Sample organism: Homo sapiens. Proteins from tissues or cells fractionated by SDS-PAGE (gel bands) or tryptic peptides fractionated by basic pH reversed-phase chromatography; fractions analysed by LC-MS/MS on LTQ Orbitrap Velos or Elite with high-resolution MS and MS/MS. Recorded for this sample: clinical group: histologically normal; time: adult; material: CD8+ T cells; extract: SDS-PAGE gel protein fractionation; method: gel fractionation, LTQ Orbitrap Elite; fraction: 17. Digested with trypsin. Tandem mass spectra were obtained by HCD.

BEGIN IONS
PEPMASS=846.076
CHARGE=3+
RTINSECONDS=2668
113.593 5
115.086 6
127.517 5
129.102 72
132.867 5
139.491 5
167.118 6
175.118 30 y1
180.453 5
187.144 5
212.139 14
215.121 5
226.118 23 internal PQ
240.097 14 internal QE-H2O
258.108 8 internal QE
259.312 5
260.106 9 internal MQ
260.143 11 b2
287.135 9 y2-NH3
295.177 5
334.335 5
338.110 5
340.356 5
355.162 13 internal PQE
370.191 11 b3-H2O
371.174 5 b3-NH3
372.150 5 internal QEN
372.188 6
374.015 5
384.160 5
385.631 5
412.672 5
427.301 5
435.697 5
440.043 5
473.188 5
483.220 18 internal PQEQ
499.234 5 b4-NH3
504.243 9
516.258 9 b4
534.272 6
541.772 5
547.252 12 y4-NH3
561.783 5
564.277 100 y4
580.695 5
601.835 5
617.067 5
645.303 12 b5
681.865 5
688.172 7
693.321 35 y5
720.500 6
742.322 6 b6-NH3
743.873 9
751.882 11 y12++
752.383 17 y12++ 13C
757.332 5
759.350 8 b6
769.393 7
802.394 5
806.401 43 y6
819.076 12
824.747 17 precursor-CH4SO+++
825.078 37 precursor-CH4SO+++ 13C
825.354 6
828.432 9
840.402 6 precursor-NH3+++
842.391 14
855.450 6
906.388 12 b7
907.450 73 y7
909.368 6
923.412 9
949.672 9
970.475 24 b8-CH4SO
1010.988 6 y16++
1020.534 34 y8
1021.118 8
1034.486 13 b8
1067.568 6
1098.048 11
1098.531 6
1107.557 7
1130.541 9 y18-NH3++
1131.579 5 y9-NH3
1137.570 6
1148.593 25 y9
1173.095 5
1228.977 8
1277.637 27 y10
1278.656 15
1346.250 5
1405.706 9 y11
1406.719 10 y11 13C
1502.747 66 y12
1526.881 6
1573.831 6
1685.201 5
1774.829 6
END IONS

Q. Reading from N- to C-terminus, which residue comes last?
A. R (arginine).

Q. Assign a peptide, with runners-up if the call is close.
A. KMQQENM(+15.99)KPQEQLTLEPYER
Probability: 0.99

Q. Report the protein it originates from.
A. rRNA 2'-O-methyltransferase fibrillarin (FBL, P22087), residues 285 to 304.

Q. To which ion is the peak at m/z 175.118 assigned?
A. That's y1 at m/z 175.118, in other words the last residue (R), charge 1+.